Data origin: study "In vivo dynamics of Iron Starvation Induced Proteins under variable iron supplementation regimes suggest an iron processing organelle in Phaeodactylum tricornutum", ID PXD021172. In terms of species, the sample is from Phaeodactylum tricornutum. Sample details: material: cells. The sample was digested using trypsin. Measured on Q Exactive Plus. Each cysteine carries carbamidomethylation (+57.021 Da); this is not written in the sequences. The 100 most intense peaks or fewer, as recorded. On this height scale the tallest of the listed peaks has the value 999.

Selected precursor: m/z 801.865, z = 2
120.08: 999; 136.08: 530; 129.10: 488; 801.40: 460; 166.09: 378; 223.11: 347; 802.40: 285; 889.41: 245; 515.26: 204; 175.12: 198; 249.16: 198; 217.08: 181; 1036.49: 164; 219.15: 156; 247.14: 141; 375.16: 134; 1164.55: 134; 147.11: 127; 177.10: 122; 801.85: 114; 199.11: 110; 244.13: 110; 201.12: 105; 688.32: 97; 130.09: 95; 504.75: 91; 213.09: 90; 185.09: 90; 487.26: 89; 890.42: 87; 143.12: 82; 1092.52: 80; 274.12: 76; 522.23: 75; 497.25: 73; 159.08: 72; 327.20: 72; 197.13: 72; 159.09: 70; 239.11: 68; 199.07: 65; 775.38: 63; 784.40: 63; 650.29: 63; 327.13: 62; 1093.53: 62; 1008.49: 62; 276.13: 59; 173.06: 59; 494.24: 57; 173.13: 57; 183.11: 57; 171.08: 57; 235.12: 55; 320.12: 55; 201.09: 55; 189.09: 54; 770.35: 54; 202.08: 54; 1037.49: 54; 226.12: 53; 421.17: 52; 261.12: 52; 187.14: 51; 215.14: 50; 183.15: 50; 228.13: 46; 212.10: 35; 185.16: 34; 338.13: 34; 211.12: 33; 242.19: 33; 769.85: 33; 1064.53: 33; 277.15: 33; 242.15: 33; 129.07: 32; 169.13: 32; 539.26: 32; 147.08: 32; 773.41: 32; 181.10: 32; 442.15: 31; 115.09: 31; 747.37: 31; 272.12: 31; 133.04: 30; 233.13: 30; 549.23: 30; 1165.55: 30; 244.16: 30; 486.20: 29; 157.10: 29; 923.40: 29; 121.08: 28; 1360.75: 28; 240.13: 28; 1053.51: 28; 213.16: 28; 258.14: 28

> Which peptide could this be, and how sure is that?
LYTHPYNFQTDGF - secure

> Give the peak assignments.
120.08	F immonium
121.08	F immonium 13C
136.08	Y immonium
166.09	y1
173.06	internal-DG
189.09	internal-TD-CO
199.07	internal-TD-H2O
211.12	internal-TH-CO
217.08	internal-TD
223.11	y2
233.13	internal-PY-CO
235.12	internal-HP
239.11	internal-TH
249.16	a2
261.12	internal-PY
276.13	internal-FQ
277.15	b2
320.12	y3-H2O
338.13	y3
375.16	internal-PYN
421.17	y4-H2O
487.26	a4
497.25	b4-H2O
515.26	b4
522.23	internal-PYNF
549.23	y5-H2O
650.29	internal-PYNFQ
775.38	b6
889.41	b7
890.42	b7 13C
1008.49	a8
1036.49	b8
1037.49	b8 13C
1164.55	b9
1165.55	b9 13C

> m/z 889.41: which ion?
The m/z 889.41 peak is b7, meaning the first 7 residues (LYTHPYN), charge 1+.

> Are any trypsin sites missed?
No missed cleavages.

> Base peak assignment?
Peak m/z 120.08 -> F immonium: the immonium ion of phenylalanine.